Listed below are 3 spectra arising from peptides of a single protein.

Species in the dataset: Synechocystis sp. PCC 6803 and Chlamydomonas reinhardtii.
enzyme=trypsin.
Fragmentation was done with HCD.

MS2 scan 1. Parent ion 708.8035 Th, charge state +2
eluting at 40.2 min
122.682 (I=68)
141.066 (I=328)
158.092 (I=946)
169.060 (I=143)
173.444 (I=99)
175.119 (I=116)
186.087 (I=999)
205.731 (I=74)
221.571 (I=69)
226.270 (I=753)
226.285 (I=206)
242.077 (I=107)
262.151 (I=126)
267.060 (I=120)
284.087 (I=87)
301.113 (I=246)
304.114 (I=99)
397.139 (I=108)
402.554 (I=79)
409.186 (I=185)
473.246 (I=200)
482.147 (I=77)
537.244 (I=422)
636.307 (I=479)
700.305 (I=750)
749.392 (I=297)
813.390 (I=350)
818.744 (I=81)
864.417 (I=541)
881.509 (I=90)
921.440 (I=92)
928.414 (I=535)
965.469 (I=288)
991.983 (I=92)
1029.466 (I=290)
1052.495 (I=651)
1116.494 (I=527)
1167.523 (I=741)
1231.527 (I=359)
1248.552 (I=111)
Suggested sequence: NADSTDLYQM[+15.9949]SR - near certain, 99%
What each peak is:
186.087 → b2
158.092 → a2
700.305 → y5
1167.523 → y10-CH4SO
1052.495 → y9-CH4SO
864.417 → y7-CH4SO
928.414 → y7
1116.494 → y9
636.307 → y5-CH4SO
537.244 → y4
1231.527 → y10
813.390 → y6
749.392 → y6-CH4SO
1029.466 → y8
965.469 → y8-CH4SO
301.113 → b3
473.246 → y4-CH4SO
409.186 → y3
169.060 → b2-NH3
262.151 → y2
175.119 → y1
304.114 → int(DST)
284.087 → b3-NH3

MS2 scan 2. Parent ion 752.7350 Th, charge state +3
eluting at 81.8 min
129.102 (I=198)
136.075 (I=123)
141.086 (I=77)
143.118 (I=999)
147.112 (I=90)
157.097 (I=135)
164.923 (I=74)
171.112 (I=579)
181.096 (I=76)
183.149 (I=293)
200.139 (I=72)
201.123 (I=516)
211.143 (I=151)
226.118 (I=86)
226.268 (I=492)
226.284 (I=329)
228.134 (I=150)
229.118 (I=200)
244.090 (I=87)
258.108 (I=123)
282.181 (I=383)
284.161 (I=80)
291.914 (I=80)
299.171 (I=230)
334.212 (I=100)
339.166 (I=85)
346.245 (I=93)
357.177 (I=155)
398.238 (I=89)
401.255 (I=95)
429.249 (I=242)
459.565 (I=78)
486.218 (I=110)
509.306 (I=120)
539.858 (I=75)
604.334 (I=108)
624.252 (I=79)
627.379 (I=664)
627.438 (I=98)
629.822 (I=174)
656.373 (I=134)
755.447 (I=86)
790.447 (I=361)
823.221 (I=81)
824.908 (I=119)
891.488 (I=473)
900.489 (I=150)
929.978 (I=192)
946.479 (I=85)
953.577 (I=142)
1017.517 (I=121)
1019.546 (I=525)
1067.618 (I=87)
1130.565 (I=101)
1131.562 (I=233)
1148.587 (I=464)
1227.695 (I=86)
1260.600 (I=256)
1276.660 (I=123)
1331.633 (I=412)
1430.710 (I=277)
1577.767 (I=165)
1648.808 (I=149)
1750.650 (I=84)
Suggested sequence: AVVGAPIAFVAENANEVEEAKK - near certain, 99%
What each peak is:
143.118 → a2
171.112 → b2
1331.633 → y12
282.181 → int(API)
1430.710 → y13
1260.600 → y11
429.249 → int(PIAF)
1131.562 → y10
129.102 → y1-H2O
929.978 → y17++
1577.767 → y14
228.134 → int(VGA)
1648.808 → y15
1017.517 → y9
824.908 → y15++
604.334 → y5
346.245 → y3
147.112 → y1
398.238 → b5
226.118 → int(GAP)
946.479 → y8

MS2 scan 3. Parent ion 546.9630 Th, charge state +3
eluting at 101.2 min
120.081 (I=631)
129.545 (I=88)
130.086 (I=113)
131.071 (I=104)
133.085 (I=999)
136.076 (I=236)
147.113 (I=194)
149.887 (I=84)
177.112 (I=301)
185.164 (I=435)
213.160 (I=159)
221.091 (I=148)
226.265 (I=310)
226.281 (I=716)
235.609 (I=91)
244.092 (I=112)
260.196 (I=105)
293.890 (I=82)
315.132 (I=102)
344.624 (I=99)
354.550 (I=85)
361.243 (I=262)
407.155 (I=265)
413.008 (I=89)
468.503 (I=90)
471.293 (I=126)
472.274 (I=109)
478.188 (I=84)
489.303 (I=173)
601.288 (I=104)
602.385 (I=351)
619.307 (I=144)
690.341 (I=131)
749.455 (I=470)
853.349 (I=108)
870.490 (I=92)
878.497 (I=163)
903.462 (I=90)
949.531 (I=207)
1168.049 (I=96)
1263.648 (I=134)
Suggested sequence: IVYGADAAEFLQTLK - near certain, 99%
What each peak is:
120.081 → Imm-F
749.455 → y6
185.164 → a2
602.385 → y5
407.155 → int(YGAD)
361.243 → y3
136.076 → Imm-Y
949.531 → y8
147.113 → y1
489.303 → y4
878.497 → y7
213.160 → b2
221.091 → int(YG)
619.307 → b6
1263.648 → y12
690.341 → b7
471.293 → y4-H2O
130.086 → y1-NH3
244.092 → int(GAD)
472.274 → y4-NH3
260.196 → y2
315.132 → int(GADA)

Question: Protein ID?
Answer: Dihydrolipoamide acetyltransferase component of pyruvate dehydrogenase complex (CHLRE_03g158900v5, A0A2K3DW88, Chlamydomonas reinhardtii).

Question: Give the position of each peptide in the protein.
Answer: AVVGAPIAFVAENANEVEEAKK (99-120), NADSTDLYQMSR (376-387), IVYGADAAEFLQTLK (469-483).

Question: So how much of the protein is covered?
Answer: Sequence coverage: 49/494 residues, 10%.